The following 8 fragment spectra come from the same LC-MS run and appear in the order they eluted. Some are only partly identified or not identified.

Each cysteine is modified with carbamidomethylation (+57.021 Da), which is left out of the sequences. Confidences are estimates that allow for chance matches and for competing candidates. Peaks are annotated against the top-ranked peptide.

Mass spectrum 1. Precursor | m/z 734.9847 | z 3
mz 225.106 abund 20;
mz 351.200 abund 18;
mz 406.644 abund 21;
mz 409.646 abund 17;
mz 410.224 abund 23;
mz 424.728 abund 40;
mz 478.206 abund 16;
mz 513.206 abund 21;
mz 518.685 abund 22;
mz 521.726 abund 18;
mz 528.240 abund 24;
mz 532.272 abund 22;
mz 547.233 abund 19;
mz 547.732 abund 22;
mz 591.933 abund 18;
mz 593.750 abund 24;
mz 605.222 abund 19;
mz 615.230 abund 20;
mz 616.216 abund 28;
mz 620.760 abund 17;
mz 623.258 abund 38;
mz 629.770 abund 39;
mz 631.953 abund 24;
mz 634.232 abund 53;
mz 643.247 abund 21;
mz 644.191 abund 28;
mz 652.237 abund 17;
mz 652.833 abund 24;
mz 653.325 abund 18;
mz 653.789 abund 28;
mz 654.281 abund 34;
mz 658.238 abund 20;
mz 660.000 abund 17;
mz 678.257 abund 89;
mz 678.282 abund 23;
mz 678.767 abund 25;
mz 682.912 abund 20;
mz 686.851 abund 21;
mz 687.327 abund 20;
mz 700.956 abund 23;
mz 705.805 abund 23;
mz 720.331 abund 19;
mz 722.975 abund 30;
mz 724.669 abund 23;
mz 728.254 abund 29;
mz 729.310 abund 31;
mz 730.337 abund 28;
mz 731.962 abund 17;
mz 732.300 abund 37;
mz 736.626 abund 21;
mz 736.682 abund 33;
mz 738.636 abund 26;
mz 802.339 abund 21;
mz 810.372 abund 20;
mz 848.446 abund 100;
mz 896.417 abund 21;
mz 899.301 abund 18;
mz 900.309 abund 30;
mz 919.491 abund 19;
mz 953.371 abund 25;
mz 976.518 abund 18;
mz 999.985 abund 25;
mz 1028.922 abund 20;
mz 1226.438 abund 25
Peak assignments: y7 (848.446), b14^2 (678.257), b13-NH3^2 (634.232), y7^2 (424.728), prec-NH3^3 (729.310), y13^2 (652.833), b13-H3PO4^2 (593.750), b5-H3PO4 (528.240), y10^2 (532.272), b10-NH3^2 (518.685), b7^2 (406.644), b20^2 (1028.922), y14-H2O^2 (687.327), b12-H2O^2 (605.222), y8 (919.491), b8 (899.301), y9 (976.518), b11-H3PO4^2 (521.726), b10-H3PO4^2 (478.206)
Best hit: S(+79.97)KSQDADSPGSSGAPENLTFK
Est. probability: 0.60
Alternative assignments: SKS(+79.97)QDADSPGSSGAPENLTFK (prob. 0.15); SKSQDADS(+79.97)PGSSGAPENLTFK (prob. 0.10)
The site of the modification is ambiguous.

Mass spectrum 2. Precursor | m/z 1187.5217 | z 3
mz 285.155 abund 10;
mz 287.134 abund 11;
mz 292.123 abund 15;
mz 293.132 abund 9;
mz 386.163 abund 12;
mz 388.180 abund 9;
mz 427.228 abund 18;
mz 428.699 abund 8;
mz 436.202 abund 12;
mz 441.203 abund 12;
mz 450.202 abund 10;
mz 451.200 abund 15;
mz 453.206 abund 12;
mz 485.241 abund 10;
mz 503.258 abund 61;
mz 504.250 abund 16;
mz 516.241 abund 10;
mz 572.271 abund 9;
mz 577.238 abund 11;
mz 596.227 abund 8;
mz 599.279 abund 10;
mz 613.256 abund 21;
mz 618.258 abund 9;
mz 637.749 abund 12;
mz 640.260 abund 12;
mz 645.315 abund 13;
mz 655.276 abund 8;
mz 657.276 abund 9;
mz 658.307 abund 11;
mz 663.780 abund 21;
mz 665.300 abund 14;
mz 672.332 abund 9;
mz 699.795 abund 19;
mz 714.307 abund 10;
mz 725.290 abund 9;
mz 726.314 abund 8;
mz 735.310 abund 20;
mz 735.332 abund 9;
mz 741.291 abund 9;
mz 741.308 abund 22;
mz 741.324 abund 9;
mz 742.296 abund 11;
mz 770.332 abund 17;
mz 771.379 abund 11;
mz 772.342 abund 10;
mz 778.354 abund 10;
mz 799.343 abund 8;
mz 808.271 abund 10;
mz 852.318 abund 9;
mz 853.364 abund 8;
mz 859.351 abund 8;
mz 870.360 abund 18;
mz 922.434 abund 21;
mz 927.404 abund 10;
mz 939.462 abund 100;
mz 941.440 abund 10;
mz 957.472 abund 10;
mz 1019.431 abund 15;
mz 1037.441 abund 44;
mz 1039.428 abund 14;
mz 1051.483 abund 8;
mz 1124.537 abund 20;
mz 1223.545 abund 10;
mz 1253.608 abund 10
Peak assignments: y10-H3PO4 (939.462), y5 (503.258), y10 (1037.441), b5 (613.256), y12-H3PO4 (1124.537), b7 (870.360), y10-H2O (1019.431), b3 (287.134), y8-H3PO4 (771.379), AAAA internal (285.155), y5-H2O (485.241), b4 (450.202), b6 (741.324), ASTQ internal (388.180), y6-H3PO4 (572.271), y7 (741.291), y8-NH3 (852.318), b5-NH3 (596.227)
Best hit: ASQYYQEQEQAAAAAAAASTQAQGQPAQAS(+79.97)PSSGR
Est. probability: 0.90

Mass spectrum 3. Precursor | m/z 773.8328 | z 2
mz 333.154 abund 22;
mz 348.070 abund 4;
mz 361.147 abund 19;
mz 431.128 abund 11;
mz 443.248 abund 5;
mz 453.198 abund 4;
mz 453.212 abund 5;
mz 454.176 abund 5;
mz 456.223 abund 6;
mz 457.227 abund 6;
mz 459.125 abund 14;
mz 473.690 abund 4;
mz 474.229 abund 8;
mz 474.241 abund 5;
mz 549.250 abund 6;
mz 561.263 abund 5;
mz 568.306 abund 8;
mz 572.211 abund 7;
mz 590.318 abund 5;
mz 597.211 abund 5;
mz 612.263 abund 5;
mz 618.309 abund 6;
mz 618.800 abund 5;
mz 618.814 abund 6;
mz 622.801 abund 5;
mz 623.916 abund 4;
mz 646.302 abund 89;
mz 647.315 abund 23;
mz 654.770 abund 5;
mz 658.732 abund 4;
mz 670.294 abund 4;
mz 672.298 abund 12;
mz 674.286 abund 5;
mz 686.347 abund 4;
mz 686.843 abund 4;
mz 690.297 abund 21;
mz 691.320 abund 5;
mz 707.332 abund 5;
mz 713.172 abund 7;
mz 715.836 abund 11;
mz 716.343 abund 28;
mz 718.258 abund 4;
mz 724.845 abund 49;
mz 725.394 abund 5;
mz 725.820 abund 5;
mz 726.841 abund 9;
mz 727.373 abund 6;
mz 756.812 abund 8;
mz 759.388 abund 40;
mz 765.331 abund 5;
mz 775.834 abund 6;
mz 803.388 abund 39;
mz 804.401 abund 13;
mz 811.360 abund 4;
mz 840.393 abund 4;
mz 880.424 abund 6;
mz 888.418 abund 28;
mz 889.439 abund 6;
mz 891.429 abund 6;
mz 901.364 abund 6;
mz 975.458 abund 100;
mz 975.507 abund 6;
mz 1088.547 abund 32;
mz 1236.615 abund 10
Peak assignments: y9 (975.458), y6 (646.302), prec-H3PO4^2 (724.845), y7 (759.388), b8-H3PO4 (803.388), y10 (1088.547), y8 (888.418), b7-H3PO4 (690.297), b4-H3PO4 (361.147), b4 (459.125), a4 (431.128), b5-H3PO4 (474.229), b5 (572.211), y11^2 iso1 (618.814), y11^2 (618.309), y5 (549.250), b8 (901.364), b6-H3PO4 (561.263), prec-NH3^2 (765.331), ISEL internal (443.248)
Best hit: S(+79.97)SGFISELPSEEGK
Est. probability: 0.55
Alternative assignments: SS(+79.97)GFISELPSEEGK (prob. 0.45)
The site of the modification is ambiguous.

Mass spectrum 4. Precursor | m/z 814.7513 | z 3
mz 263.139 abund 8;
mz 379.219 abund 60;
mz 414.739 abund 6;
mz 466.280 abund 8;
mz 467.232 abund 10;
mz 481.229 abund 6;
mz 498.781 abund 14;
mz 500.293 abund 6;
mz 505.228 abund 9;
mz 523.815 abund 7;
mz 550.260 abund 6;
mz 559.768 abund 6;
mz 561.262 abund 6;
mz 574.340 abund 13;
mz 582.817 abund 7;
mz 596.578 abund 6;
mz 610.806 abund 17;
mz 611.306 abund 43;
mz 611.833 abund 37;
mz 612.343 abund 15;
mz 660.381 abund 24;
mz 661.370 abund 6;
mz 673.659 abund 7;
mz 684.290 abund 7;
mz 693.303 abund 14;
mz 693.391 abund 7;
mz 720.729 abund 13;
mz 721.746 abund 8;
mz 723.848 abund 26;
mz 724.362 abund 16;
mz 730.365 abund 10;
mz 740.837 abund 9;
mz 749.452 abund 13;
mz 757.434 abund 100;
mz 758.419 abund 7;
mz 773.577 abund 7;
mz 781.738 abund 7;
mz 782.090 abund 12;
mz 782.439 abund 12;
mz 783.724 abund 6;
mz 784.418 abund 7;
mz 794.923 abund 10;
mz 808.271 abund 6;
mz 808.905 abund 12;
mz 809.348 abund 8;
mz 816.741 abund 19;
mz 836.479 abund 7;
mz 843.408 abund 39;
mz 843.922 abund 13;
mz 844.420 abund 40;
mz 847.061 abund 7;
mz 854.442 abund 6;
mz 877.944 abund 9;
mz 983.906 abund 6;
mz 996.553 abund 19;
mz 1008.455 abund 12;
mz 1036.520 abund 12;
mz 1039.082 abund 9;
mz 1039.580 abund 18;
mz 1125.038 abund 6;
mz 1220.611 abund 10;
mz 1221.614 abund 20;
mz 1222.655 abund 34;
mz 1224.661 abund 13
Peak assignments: y7 (757.434), y7^2 (379.219), b16^2 (843.408), y12^2 (611.833), y12 (1222.655), b13^2 (723.848), y6 (660.381), y10 (996.553), y20^2 iso1 (1039.580), b11^2 (610.806), y10^2 (498.781), b9 (1008.455), prec-H3PO4^3 (782.090), b11 (1220.611), y20^2 (1039.082), y4 (466.280), y8^2 (414.739), y13^2 (661.370)
Best hit: S(+79.97)PTPPPTLHLVPEPAAPPPPPPR
Est. probability: 0.70
Alternative assignments: SPT(+79.97)PPPTLHLVPEPAAPPPPPPR (prob. 0.20)
The site of the modification is ambiguous.

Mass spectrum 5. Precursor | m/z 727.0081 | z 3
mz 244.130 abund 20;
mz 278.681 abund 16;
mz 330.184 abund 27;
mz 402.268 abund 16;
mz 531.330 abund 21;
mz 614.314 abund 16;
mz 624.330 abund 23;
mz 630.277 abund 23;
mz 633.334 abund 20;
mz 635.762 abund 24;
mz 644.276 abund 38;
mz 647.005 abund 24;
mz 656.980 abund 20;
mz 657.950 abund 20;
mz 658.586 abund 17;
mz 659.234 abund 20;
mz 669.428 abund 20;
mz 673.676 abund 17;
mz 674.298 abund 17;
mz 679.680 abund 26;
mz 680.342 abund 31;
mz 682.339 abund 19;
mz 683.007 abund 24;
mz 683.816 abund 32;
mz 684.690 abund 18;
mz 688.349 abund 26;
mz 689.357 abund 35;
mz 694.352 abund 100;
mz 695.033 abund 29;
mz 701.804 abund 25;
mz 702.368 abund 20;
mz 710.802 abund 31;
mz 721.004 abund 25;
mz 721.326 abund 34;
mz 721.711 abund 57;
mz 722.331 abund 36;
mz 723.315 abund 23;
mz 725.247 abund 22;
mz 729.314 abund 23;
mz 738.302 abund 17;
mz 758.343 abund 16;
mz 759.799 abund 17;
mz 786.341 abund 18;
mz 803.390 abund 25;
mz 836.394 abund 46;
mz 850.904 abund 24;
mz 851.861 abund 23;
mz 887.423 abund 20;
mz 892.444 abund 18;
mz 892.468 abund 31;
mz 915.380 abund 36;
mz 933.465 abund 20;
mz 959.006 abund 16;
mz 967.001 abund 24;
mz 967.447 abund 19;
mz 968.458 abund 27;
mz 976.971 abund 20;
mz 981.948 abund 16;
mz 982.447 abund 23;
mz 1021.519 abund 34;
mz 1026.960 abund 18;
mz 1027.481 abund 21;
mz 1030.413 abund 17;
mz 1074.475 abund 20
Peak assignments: prec-H3PO4^3 (694.352), b10^2 (644.276), b7 (915.380), prec-NH3^3 (721.326), y9 (1021.519), y8 (892.468), y12-H2O^2 (688.349), prec-H2O^3 (721.004), b10-NH3^2 (635.762), y17-H3PO4^2 (976.971), b6 (786.341), b8 (1030.413), y4 (402.268), a6 (758.343)
Best hit: KTS(+79.97)LFEEDKEDDLFAIAK
Est. probability: 0.55
Alternative assignments: KT(+79.97)SLFEEDKEDDLFAIAK (prob. 0.35)
The site of the modification is ambiguous.

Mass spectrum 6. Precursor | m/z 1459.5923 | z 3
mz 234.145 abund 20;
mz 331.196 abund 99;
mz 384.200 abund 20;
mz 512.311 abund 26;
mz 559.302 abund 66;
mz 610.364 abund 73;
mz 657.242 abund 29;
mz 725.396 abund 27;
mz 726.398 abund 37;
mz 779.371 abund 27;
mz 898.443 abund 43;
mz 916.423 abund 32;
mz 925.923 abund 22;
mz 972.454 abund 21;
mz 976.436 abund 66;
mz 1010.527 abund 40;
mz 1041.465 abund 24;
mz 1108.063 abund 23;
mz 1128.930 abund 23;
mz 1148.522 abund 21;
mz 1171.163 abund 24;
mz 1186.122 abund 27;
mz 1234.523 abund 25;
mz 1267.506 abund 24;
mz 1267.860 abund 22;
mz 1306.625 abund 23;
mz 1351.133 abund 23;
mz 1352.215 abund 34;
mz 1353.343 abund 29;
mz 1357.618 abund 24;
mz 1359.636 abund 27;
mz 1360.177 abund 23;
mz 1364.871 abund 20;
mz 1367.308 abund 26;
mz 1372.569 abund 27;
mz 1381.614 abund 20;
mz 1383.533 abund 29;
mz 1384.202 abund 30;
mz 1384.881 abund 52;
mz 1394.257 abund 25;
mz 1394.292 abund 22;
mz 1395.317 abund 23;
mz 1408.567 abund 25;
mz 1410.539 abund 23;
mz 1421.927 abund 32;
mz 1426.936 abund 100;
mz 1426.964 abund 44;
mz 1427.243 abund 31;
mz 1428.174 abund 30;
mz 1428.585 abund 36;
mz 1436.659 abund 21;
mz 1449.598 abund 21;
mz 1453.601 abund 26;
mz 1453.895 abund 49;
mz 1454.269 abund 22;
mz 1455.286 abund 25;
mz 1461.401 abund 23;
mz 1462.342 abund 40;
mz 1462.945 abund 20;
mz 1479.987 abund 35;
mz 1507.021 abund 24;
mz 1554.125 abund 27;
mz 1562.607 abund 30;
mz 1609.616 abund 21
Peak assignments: prec-H3PO4^3 (1426.936), y3 (331.196), b5 (610.364), y5 (559.302), prec-NH3^3 (1453.895), b9 (1010.527), y34^3 (1384.202), b6 (725.396), prec-H2O^3 (1453.601), y26-H2O^2 (1609.616), y2 (234.145), HFV internal (384.200)
Best hit: IIHFVDGDIMEEYSTEEEEEEEKEEQS(+79.97)TNS(+79.97)TLDPSK
Est. probability: 0.10
Alternative assignments: IIHFVDGDIMEEY(+79.97)STEEEEEEEKEEQS(+79.97)TNSTLDPSK (prob. 0.05); IIHFVDGDIMEEYSTEEEEEEEKEEQS(+79.97)T(+79.97)NSTLDPSK (prob. 0.05); IIHFVDGDIMEEYS(+79.97)TEEEEEEEKEEQS(+79.97)TNSTLDPSK (prob. 0.05)
The site of the modification is ambiguous.

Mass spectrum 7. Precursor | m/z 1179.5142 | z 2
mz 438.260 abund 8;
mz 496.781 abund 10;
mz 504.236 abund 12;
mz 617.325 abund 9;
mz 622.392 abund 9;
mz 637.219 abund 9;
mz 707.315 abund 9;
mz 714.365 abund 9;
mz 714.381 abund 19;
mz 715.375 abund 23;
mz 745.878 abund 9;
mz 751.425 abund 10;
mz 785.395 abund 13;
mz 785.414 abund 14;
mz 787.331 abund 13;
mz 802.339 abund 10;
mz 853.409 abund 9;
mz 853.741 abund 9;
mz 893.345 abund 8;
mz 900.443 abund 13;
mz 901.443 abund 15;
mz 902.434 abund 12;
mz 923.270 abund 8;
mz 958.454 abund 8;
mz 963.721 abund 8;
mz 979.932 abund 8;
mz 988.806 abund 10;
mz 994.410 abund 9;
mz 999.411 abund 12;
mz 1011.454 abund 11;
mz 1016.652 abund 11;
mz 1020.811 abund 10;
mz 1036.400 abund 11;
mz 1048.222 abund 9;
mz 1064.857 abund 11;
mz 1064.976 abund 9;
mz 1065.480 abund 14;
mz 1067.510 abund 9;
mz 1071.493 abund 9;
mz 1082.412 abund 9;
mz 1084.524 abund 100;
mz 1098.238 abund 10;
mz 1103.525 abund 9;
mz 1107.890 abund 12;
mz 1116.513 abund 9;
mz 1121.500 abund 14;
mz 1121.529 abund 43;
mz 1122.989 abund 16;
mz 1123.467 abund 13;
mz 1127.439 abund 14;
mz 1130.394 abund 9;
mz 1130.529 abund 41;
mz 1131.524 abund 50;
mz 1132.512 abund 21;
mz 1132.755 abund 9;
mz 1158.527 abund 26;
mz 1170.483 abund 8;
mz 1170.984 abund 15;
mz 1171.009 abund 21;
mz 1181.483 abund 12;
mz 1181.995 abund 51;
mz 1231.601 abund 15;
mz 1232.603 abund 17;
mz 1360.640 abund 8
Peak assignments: y10 (1084.524), prec-H3PO4^2 (1130.529), prec-NH3^2 (1171.009), y6 (714.381), y11 iso1 (1232.603), y20^2 (1122.989), y11 (1231.601), y7 (785.414), b10 (1127.439), y8 (900.443), y4 (504.236), y10-NH3 (1067.510), y5 (617.325), b6 (637.219), b13-H3PO4 (1360.640), y17-NH3^2 (979.932)
Best hit: LPDGSS(+79.97)FTNQFPSDAPLEEAR
Est. probability: 0.45
Alternative assignments: LPDGS(+79.97)SFTNQFPSDAPLEEAR (prob. 0.25); LPDGSSFT(+79.97)NQFPSDAPLEEAR (prob. 0.20)
The site of the modification is ambiguous.

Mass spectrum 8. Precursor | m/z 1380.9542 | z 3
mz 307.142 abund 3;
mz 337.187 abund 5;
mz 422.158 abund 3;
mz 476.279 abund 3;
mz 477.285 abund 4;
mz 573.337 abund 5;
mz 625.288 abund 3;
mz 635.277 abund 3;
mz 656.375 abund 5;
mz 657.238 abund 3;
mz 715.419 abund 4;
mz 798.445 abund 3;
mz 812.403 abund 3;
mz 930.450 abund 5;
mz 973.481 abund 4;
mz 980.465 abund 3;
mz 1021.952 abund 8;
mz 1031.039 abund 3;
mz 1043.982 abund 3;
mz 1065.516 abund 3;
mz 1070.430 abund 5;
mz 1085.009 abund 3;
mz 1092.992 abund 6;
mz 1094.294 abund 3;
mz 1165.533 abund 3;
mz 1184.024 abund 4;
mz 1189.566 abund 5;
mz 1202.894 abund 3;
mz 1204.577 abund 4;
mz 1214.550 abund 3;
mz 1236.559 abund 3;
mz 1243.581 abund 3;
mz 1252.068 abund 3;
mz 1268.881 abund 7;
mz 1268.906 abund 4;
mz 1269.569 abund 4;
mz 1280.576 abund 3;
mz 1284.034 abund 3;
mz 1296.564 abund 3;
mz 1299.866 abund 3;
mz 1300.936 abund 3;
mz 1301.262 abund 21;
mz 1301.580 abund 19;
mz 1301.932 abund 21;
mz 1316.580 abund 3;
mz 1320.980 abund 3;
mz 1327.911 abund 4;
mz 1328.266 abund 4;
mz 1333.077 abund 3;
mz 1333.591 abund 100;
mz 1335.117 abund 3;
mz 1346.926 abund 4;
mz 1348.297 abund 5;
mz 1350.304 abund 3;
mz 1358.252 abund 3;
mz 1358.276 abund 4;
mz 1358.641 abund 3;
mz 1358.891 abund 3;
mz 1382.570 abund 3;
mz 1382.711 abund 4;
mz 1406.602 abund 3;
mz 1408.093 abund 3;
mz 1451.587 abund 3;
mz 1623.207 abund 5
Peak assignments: y36^3 (1333.591), b21-NH3^2 (1092.992), prec-H3PO4^3 (1348.297), b4 (337.187), y29^2 (1623.207), b8 (715.419), b9-H3PO4 (798.445), b23^2 (1214.550), y22^2 (1252.068), y19^2 (1085.009), b23-H3PO4^2 (1165.533)
Best hit: AAPPPPALT(+79.97)PDSQTVDSSCKTPEVSFLPEEAT(+79.97)EEAGVR
Est. probability: 0.30
Alternative assignments: AAPPPPALT(+79.97)PDSQTVDSSCKT(+79.97)PEVSFLPEEATEEAGVR (prob. 0.10)
The site of the modification is ambiguous.

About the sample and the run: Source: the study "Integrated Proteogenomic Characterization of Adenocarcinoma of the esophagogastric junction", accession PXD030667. The sample material stems from Homo sapiens. The protease here was trypsin. Instrument: autoflex.